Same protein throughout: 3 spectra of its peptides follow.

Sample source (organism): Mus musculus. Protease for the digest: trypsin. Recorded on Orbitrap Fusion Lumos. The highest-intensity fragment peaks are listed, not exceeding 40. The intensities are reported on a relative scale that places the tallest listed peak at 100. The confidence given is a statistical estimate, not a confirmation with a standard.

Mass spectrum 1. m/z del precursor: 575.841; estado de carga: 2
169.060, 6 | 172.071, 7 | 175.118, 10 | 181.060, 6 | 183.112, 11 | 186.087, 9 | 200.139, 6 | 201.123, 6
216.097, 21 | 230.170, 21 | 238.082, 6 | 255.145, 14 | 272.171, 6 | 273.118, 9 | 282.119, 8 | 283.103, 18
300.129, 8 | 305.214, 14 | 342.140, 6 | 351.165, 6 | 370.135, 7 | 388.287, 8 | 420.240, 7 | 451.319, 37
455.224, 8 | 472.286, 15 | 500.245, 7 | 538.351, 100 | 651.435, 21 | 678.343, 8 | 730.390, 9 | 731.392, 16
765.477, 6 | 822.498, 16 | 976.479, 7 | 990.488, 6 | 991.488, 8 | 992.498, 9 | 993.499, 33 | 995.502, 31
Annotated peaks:
538.35	y2
451.32	y1
651.44	y3
822.50	y5
305.21	intact tag
183.11	b2-H2O
273.12	internal SQG
300.13	internal QGN
500.25	b5
201.12	b2
765.48	y4
What it could be:
  ISQGNISK[+304.2071] [almost certain, 99%]

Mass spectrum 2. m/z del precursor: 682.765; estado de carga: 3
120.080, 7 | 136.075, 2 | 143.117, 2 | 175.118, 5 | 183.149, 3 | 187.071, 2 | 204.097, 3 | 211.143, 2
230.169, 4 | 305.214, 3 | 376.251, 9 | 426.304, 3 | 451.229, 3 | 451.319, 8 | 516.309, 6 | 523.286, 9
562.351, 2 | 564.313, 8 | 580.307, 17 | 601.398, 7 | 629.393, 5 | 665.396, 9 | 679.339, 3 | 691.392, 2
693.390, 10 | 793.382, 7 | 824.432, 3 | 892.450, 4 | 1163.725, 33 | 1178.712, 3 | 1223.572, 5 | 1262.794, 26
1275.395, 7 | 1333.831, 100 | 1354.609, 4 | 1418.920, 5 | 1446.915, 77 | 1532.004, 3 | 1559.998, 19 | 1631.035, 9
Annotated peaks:
1333.83	b7
1446.92	b8
1163.73	b5
1262.79	b6
1560.00	b9
1631.04	b10
1418.92	a8
204.10	y2
305.21	intact tag
1532.00	a9
187.07	y2-NH3
What it could be:
  [+304.2071]-LK[+304.2071]PTDVALLAVIAN [almost certain, 99%]

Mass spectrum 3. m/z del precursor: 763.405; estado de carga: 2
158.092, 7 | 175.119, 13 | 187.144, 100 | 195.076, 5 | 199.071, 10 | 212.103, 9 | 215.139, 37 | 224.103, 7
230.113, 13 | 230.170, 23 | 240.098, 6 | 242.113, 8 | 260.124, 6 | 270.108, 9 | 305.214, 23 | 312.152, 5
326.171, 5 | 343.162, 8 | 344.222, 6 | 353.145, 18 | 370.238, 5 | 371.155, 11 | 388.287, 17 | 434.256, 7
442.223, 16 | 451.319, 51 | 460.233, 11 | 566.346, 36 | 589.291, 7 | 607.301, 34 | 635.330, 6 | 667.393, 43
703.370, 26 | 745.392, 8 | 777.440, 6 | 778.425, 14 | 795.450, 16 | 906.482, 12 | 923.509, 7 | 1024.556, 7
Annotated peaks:
187.14	a2
451.32	y1
667.39	y3
215.14	b2
566.35	y2
305.21	intact tag
795.45	y4
778.43	y4-NH3
230.11	internal TQ
906.48	y5-NH3
212.10	internal TQ-H2O
242.11	internal SAT-H2O
1024.56	y6
923.51	y5
777.44	y4-H2O
260.12	internal SAT
326.17	b3-H2O
What it could be:
  TIESATQQTDK[+304.2071] [almost certain, 99%]

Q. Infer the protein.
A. Signal recognition particle subunit SRP72 (Srp72, F8VQC1).

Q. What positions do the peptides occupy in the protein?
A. TIESATQQTDK (100-110), LKPTDVALLAVIAN (255-268), ISQGNISK (384-391).

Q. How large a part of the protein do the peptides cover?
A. 33 of 671 residues, which is 5%.